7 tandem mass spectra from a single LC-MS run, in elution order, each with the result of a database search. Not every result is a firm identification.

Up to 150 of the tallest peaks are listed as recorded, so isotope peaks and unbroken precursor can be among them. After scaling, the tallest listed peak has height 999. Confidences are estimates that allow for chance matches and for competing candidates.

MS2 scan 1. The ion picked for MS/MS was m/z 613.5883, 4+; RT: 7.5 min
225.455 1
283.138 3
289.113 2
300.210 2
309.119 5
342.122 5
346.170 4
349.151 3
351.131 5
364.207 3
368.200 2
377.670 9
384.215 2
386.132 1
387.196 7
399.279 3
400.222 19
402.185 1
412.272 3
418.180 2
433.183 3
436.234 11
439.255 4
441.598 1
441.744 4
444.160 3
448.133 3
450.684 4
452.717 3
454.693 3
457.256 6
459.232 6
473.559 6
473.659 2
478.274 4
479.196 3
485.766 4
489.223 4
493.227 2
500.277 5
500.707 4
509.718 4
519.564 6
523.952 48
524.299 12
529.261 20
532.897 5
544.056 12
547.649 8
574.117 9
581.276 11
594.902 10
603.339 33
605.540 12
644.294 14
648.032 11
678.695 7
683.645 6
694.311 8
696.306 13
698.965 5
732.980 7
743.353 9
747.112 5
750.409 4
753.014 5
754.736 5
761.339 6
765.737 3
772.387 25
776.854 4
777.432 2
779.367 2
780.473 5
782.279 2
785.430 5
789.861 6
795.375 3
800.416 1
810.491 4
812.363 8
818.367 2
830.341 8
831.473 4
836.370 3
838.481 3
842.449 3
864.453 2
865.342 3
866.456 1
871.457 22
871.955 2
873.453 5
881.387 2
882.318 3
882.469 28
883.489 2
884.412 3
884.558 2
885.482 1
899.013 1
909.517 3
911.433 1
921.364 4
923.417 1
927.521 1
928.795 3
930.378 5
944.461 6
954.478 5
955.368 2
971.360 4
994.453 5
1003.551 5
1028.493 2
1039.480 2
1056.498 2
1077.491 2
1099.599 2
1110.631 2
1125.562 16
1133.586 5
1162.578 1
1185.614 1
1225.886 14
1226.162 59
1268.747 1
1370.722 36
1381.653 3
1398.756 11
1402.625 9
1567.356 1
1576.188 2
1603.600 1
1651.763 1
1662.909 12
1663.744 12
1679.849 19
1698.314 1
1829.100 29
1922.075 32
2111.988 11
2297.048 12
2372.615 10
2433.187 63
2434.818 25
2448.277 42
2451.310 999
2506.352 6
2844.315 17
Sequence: PKRKAEGDAKGDKAKVKDEPQR, good, 90%
What each peak is:
384.22	b7^2
400.22	y3
436.23	y7^2
441.74	b8^2
500.28	y8^2
523.95	y14^3
529.26	y4
603.34	b17^3
644.29	y5
750.41	b7-17
772.39	y6
785.43	y14^2
831.47	b16-18^2
864.45	b8-18
871.46	y7
882.47	b8
1226.16	prec^2
1370.72	y12
1662.91	b16-17
2451.31	prec

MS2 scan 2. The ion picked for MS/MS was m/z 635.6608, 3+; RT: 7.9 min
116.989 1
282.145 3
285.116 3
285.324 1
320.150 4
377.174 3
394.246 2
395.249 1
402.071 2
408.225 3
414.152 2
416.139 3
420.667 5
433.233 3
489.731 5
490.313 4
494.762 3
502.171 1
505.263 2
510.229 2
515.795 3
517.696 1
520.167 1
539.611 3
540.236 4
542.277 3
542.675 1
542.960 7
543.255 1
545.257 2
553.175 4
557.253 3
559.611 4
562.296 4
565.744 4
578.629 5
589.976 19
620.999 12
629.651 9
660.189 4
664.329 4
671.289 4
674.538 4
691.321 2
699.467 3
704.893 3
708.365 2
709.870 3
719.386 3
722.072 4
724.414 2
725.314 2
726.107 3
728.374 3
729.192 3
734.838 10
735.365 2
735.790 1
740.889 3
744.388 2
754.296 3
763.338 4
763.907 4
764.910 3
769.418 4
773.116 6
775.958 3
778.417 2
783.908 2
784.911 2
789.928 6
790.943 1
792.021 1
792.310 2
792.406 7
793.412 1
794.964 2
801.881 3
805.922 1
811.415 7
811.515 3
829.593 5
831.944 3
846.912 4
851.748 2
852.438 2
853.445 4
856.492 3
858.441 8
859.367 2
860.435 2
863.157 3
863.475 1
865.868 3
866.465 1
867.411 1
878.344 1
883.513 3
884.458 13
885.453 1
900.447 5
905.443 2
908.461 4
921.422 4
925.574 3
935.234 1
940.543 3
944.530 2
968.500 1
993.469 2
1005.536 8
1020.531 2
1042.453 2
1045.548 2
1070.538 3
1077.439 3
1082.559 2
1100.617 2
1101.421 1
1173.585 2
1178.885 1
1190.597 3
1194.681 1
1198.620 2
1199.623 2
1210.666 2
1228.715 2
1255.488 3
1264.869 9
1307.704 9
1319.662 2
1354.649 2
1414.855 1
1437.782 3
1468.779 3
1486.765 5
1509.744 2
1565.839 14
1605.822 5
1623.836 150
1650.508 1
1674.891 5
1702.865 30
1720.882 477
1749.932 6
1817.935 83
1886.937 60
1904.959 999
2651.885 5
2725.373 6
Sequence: SPPPAKEAARTKEKEEH, tentative, 60%
What each peak is:
282.15	b3
285.12	y2
394.25	internal PPAK
414.15	y3
494.76	b10-17^2
542.28	y4
629.65	prec-18^3
664.33	y11^2
671.29	y5
719.39	y12-18^2
728.37	y12^2
763.91	y13^2
778.42	b8
852.44	y15-17^2
866.47	b16-18^2
900.45	y7
1005.54	b10
1198.62	y10
1199.62	y10+i
1437.78	y12-18
1509.74	y13-17
1605.82	y14-18
1623.84	y14
1702.87	y15-18
1720.88	y15
1749.93	b16
1817.94	y16
1904.96	prec

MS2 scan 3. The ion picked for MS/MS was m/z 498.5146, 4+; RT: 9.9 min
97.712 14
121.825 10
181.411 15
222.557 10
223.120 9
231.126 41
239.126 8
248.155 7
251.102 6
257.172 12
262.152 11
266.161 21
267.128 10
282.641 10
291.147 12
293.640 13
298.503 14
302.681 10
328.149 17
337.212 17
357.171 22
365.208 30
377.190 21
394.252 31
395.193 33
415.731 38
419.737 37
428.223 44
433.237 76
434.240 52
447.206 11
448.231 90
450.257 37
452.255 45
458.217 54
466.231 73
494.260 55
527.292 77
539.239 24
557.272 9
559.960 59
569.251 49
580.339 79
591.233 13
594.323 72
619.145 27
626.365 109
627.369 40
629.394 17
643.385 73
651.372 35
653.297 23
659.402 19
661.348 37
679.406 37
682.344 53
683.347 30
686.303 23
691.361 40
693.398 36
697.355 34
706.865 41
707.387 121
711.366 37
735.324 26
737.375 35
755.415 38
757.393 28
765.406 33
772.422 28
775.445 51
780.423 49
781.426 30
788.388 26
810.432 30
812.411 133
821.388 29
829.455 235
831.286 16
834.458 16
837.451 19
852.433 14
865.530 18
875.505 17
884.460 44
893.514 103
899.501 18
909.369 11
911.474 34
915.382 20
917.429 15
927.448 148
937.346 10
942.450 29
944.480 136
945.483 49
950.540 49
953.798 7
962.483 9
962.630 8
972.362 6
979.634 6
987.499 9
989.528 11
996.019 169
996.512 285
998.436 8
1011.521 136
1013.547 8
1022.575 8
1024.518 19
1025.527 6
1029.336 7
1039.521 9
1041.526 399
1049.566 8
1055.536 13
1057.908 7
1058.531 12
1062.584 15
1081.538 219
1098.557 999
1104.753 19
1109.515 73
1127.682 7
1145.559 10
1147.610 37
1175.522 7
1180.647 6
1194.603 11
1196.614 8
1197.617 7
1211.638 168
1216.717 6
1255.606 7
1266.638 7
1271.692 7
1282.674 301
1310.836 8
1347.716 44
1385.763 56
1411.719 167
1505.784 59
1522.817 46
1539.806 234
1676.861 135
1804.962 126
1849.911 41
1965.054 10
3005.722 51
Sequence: SVKHKEAIGPDGEVVNRR, firm, 99%
What each peak is:
266.16	internal KH
298.50	b8^3
377.19	internal HKE-18
394.25	internal KHK
395.19	internal HKE
428.22	y12^3
452.26	b4
466.23	internal HKEA
494.26	prec-17^4
527.29	y4-17
580.34	b5
626.37	y5-17
627.37	y5-17+i
643.39	y5
691.36	b6-18
697.36	y13-18^2
755.42	y6-17
765.41	b15-17^2
772.42	y6
780.42	b7
781.43	b7+i
812.41	y7-17
829.46	y7
875.51	b8-18
893.51	b8
927.45	y8-17
944.48	y8
945.48	y8+i
950.54	b9
996.02	prec^2
996.51	prec^2+i
1024.52	y9-17
1025.53	y9-17+i
1041.53	y9
1081.54	y10-17
1098.56	y10
1145.56	b11-17
1194.60	y11-17
1211.64	y11
1282.67	y12
1411.72	y13
1522.82	y14-17
1539.81	y14
1676.86	y15
1804.96	y16

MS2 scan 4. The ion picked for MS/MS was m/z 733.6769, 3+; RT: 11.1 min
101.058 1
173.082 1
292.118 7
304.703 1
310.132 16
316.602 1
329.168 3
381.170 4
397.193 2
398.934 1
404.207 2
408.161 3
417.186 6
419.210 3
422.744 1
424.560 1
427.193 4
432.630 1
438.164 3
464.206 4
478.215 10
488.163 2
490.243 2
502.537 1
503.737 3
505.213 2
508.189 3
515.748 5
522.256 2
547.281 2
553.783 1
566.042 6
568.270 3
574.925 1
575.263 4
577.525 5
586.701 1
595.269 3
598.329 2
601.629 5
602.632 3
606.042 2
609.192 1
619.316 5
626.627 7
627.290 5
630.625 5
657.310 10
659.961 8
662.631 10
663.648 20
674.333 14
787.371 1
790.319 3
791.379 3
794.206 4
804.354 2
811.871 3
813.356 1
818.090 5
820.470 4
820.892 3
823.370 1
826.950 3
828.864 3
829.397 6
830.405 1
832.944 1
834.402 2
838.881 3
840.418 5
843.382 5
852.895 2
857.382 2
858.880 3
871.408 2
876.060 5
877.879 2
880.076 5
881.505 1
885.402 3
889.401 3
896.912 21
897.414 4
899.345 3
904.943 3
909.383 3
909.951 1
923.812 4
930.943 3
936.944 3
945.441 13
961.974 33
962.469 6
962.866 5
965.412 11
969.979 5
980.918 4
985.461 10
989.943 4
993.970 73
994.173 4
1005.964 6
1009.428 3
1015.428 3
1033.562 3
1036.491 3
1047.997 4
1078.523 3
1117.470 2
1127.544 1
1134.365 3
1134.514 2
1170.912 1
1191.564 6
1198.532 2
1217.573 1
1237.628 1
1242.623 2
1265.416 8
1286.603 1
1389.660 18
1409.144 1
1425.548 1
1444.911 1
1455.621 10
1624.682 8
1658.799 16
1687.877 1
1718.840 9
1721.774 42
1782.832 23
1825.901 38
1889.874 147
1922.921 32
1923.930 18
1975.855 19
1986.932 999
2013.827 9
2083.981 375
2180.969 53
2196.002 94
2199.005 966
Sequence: DPPPAPM[Oxidation]QDRSPSPRHPDVS, good, 90%
What each peak is:
310.13	b3
404.21	y7^2
417.19	y4
478.22	b5
630.63	y17^3
804.35	y14-17^2
823.37	b15^2
852.90	y15-17^2
896.91	y16^2
897.41	y16^2+i
936.94	y17-17^2
945.44	y17^2
961.97	y18-64^2
962.47	y18-64^2+i
965.41	b9
985.46	y18-17^2
993.97	y18^2
1078.52	y10
1217.57	y11-17
1718.84	b16-64
1721.77	y15
1782.83	b16
1825.90	y17-64
1889.87	y17
1922.92	y18-64
1923.93	y18-64+i
1986.93	y18
2083.98	y19
2199.01	prec

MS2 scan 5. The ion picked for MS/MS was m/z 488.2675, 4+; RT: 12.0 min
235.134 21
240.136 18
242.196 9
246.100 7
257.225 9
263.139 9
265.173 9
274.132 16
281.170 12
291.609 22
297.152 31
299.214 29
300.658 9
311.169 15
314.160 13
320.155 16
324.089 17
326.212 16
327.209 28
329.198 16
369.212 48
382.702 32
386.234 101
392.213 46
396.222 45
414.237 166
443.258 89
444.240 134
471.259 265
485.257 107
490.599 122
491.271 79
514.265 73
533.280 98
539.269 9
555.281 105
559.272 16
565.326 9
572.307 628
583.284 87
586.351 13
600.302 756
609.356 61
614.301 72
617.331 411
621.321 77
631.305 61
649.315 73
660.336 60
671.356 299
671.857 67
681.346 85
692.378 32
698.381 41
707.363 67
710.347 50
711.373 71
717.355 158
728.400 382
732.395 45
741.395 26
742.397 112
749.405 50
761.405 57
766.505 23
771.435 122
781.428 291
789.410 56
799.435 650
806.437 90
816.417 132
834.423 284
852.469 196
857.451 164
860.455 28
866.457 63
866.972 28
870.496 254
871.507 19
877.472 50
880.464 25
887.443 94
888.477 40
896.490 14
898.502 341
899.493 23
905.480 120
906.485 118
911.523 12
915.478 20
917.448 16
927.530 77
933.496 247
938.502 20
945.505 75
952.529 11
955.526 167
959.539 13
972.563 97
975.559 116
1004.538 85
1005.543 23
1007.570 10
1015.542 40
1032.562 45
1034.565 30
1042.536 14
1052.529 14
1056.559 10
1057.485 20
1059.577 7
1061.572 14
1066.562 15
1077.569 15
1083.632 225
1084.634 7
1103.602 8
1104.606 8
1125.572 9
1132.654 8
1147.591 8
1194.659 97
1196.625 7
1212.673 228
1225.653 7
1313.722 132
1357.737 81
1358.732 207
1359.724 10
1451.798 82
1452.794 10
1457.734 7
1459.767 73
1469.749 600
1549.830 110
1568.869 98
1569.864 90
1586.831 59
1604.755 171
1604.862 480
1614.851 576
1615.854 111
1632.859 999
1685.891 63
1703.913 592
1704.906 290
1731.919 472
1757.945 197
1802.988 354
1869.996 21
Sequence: RGLSGEKAVGKEEKYVVT, firm, 99%
What each peak is:
263.14	internal YV
299.21	a3
300.66	b6^2
327.21	b3
396.22	b4-18
414.24	b4
471.26	b5
490.60	b14^3
572.31	a6
583.28	b6-17
600.30	b6
609.36	y5
671.36	b13^2
671.86	b13^2+i
711.37	b7-17
728.40	b7
771.44	a8
781.43	b8-18
799.44	b8
857.45	b16-18^2
860.46	y16-17^2
866.46	b16^2
866.97	b16^2+i
870.50	a9
871.51	a9+i
888.48	y17-18^2
898.50	b9
899.49	b9+i
927.53	a10
938.50	b10-17
955.53	b10
1034.57	y9-18
1052.53	y9
1083.63	b11
1084.63	b11+i
1194.66	b12-18
1212.67	b12
1451.80	b14-18
1452.79	b14-18+i
1604.86	a15
1614.85	b15-18
1615.85	b15-18+i
1632.86	b15
1703.91	a16
1704.91	a16+i
1731.92	b16

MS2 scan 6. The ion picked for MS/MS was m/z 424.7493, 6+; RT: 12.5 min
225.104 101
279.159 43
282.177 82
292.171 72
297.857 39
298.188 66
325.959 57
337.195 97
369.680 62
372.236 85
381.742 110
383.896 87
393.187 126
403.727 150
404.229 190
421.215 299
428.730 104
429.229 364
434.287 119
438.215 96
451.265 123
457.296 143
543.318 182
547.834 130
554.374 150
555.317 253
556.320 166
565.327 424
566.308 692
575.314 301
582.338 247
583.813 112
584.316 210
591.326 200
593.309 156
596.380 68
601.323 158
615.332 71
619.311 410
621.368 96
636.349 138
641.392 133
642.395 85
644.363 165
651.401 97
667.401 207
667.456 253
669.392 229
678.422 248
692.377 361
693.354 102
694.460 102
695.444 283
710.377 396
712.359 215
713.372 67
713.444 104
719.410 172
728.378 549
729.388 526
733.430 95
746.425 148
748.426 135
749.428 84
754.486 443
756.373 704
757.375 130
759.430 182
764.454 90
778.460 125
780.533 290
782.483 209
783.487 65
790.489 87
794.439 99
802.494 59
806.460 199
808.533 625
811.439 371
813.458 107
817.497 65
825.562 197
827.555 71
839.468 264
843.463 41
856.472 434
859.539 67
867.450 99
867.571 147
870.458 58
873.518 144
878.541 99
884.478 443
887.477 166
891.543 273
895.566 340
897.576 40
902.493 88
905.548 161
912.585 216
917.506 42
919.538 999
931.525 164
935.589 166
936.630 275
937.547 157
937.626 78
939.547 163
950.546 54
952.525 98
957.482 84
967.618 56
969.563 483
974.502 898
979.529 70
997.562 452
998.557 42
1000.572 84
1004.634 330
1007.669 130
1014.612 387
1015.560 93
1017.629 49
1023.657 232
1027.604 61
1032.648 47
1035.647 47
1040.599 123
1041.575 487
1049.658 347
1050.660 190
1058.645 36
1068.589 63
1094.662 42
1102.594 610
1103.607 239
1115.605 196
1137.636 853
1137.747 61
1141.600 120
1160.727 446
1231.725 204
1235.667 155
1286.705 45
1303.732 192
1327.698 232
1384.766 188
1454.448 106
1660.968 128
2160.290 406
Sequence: HSPSRKLILKPAIKYTRPTHLS, good, 90%
What each peak is:
225.10	b2
282.18	internal PAI
372.24	internal SRK
403.73	b7^2
421.22	internal YTR
451.27	b8-18^2
692.38	y12^2
693.35	b6
695.44	internal PSRKLI
710.38	y6
778.46	a7
794.44	y7-17
806.46	b7
811.44	y7
813.46	b21^3
891.54	a8
902.49	b8-17
919.54	b8
957.48	y8-17
974.50	y8
1004.63	a9
1014.61	b9-18
1015.56	b9-17
1032.65	b9
1035.65	b18-17^2
1094.66	b19^2
1102.59	y9
1103.61	y9+i
1160.73	b10
1286.71	y11

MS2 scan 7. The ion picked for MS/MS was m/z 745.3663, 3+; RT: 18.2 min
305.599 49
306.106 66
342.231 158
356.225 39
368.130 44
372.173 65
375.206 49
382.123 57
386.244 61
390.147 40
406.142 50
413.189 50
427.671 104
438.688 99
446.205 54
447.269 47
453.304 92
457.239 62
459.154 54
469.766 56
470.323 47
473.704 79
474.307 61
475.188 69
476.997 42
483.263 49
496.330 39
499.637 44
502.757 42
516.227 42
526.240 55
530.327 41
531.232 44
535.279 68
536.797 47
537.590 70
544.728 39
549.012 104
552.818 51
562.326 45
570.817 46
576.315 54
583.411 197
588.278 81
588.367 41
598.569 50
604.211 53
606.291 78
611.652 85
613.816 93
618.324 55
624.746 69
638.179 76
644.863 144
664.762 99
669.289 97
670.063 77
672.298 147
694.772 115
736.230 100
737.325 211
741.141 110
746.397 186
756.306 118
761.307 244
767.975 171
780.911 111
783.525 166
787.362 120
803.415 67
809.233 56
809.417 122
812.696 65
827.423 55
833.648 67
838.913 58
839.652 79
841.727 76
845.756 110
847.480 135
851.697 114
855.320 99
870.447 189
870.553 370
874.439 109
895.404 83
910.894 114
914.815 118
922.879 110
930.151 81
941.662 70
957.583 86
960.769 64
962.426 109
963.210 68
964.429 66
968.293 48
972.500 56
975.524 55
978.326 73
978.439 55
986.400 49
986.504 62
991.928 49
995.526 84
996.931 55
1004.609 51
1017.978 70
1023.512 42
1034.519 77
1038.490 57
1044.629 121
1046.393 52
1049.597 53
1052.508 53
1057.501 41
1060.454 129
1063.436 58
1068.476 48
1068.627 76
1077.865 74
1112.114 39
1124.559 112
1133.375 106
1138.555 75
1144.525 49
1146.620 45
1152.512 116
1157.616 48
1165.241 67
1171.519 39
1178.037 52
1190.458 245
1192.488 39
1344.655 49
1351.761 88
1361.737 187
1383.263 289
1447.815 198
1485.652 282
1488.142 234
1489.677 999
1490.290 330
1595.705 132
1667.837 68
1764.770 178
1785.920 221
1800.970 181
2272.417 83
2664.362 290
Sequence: SDKSDVENADESSSSILKPLI, good, 90%
What each peak is:
342.23	y3
372.17	b7-18^2
453.30	y4-17
470.32	y4
473.70	b9^2
531.23	b10^2
583.41	y5
644.86	y12^2
761.31	b7
783.53	y7
870.55	y8
957.58	y9
1044.63	y10
1190.46	b11
1764.77	b17

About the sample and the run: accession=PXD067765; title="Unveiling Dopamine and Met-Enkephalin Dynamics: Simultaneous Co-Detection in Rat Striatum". Sample from Rattus norvegicus. Fast-scan cyclic voltammetry at carbon microelectrodes was used to co-detect dopamine and met-enkephalin release in rat striatal slices under electrical stimulation of varying parameters. Peptides released from slices were captured on C18 microbeads and analysed by mass spectrometry to validate the enkephalin signals. Conditions of this sample: material: striatal slice releasate; extract: C18 microbead capture. Prep note: protease digestion skipped. Mass spectrometer used: timsTOF Pro 2.